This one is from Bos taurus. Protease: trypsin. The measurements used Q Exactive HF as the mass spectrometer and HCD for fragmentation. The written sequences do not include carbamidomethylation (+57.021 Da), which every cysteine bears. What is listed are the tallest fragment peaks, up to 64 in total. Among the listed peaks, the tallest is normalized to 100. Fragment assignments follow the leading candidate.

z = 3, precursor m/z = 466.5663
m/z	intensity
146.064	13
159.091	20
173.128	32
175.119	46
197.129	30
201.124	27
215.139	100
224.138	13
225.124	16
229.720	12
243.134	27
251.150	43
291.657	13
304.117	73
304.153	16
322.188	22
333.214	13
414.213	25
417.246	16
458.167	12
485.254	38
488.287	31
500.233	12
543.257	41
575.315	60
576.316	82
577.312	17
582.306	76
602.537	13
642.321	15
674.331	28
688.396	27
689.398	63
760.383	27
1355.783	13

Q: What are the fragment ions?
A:
- y1, 175.12
- y2, 322.19
- y3, 485.25
- y4, 582.31
- y4²⁺, 291.66
- b2, 251.15
- b3, 414.21
- b4, 543.26
- b5, 642.32

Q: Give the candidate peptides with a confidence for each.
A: LHYEVSSPYFR 99%
Further peaks fit a co-eluting peptide: EILSALER/2 at m/z 465.77, with b2 243.13, y3 417.25, y4 488.29, y5 575.32, y6 688.40